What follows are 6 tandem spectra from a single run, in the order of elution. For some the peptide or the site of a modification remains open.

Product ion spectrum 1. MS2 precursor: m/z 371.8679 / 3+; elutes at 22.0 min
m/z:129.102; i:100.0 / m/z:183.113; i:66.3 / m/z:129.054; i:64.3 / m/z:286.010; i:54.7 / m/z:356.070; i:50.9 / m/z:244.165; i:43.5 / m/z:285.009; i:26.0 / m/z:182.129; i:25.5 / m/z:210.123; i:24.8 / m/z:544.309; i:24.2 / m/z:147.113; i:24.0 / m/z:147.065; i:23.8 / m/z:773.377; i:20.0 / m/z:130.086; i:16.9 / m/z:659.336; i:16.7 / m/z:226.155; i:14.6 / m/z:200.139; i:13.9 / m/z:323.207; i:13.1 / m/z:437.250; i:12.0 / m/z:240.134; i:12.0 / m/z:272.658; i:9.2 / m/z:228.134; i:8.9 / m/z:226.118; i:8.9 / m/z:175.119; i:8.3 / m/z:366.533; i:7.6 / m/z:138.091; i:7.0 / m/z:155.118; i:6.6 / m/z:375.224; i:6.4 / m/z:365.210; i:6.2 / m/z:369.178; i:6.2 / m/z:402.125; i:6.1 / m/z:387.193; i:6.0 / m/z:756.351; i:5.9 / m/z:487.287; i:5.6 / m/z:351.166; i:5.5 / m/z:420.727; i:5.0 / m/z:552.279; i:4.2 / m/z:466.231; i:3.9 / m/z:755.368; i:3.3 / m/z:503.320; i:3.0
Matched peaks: nothing assigned
Peptide: unidentified

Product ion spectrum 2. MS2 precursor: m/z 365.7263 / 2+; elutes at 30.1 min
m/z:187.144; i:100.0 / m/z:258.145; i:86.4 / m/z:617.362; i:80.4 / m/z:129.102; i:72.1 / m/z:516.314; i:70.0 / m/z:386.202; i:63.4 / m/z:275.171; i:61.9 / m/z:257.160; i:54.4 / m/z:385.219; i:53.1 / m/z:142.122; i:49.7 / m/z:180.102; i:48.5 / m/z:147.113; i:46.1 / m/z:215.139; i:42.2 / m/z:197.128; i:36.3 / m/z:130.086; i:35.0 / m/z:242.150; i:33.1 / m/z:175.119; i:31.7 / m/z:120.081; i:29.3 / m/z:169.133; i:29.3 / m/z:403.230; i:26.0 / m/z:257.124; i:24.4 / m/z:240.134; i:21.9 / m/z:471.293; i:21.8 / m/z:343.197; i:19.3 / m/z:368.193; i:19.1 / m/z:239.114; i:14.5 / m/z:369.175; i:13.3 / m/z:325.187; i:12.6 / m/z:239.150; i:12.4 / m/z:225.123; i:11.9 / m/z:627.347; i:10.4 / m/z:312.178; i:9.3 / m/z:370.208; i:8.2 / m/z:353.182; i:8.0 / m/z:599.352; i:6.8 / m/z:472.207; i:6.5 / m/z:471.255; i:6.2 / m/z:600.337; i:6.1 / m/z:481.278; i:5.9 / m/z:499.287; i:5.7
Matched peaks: y1-H2O+ (129.10); y1-NH3+ (130.09); y1+ (147.11); a2+ (187.14); b2-H2O+ (197.13); b2+ (215.14); internal-LAG (242.15); internal-AGQ (257.12); y2-H2O+ (257.16); y2-NH3+ (258.15); y2+ (275.17); internal-TLAG (343.20); internal-LAGQ (370.21); y4-H2O+ (385.22); y4-NH3+ (386.20); y4+ (403.23); y5-NH3+ (499.29); y5+ (516.31); y6-H2O+ (599.35); y6-NH3+ (600.34); y6+ (617.36)
Peptide: ITLAGQK
Certainty: low, 50%
Other possibilities: TLIAGQK [low, 40%]
The evidence is split between these peptides.

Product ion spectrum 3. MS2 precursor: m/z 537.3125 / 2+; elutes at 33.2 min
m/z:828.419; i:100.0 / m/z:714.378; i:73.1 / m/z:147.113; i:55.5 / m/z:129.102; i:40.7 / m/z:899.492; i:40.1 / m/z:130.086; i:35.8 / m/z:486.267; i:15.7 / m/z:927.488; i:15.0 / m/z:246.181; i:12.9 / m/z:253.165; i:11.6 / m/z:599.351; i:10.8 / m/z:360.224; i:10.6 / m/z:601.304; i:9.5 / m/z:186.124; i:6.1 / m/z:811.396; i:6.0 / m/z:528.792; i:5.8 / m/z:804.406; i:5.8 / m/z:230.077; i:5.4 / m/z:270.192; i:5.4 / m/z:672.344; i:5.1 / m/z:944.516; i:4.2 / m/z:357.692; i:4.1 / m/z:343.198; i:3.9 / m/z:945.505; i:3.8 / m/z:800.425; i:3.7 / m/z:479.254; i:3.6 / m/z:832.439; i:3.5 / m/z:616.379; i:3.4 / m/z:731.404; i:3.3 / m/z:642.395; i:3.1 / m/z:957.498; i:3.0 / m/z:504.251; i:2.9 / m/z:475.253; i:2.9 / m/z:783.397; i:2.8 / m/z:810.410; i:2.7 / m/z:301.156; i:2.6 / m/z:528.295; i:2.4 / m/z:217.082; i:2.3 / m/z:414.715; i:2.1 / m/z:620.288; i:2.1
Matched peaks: nothing assigned
Peptide: not identified
A peptide near this m/z would explain some peaks: LRSEIDNVK (2+, m/z 537.30): y1+ (147.11); y2+ (246.18); b2+ (270.19); y3+ (360.22); y4+ (475.25); b4+ (486.27); b5+ (599.35); b6+ (714.38); y7+ (804.41); b7+ (828.42); b8+ (927.49)

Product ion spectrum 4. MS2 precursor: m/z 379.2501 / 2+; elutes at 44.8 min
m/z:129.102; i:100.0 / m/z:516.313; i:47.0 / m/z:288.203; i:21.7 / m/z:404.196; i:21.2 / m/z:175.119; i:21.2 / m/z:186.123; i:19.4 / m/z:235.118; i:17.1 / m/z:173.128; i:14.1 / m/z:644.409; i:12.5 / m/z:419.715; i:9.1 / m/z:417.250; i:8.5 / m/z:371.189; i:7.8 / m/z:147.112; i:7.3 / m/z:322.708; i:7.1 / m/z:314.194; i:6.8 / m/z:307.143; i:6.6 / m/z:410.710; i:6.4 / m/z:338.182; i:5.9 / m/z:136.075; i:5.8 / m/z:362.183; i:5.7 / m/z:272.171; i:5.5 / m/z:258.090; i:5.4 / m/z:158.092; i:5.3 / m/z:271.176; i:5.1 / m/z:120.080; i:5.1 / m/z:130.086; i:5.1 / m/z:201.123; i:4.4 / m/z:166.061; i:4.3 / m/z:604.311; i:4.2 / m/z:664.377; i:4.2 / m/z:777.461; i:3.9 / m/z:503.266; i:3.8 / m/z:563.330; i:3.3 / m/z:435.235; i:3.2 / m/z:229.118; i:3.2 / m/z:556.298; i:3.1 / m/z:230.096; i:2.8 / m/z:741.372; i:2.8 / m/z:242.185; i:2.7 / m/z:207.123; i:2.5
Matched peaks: nothing assigned
Peptide: unassigned

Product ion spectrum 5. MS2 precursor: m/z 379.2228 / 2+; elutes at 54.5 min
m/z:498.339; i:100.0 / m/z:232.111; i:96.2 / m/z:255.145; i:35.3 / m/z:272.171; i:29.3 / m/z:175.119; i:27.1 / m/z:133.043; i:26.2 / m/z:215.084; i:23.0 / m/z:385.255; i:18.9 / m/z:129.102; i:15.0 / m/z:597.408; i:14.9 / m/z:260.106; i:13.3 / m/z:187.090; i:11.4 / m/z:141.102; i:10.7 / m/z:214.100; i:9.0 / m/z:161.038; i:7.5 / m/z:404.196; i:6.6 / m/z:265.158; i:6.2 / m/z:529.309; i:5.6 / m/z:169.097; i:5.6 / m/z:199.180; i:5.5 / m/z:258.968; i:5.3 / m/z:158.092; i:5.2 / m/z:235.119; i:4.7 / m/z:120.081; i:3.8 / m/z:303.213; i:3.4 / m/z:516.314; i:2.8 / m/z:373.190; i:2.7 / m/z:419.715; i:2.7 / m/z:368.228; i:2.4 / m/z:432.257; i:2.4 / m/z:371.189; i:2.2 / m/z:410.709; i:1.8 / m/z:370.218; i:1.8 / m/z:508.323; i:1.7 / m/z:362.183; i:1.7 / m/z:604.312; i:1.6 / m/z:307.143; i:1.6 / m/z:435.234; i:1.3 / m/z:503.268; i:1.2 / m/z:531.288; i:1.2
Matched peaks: nothing assigned
Peptide: no reliable match

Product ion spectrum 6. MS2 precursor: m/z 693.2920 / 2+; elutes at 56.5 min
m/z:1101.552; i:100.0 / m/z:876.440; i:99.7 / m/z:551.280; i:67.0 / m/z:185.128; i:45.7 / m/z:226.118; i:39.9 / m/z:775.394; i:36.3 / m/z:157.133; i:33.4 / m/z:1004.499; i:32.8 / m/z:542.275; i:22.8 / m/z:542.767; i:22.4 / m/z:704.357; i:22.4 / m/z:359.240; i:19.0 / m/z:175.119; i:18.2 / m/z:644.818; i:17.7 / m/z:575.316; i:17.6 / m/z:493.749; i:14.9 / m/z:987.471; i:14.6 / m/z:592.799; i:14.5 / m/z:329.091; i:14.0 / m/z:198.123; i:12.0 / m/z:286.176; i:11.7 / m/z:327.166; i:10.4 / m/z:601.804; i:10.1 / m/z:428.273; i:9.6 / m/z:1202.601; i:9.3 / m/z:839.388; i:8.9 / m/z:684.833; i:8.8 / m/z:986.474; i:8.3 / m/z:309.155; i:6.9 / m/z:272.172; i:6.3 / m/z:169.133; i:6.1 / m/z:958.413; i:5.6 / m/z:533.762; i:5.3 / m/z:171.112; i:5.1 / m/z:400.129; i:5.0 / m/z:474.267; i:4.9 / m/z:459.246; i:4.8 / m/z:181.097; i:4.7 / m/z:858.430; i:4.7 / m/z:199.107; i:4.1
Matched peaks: nothing assigned
Peptide: no confident match
A peptide near this m/z would explain some peaks: ALTPQTAETDAIR (2+, m/z 693.86): y1+ (175.12); b2+ (185.13); b3+ (286.18); y3+ (359.24); y4+ (474.27); y5+ (575.32); y6+ (704.36); y7+ (775.39); y8+ (876.44); y9+ (1004.50); y10+ (1101.55); y11+ (1202.60)

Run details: Organisms in this study: Homo sapiens and Mus musculus. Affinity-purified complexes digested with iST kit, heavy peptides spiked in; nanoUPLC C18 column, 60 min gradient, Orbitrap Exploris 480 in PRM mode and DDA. Cleaved with trypsin. Instrument: Orbitrap Exploris 480.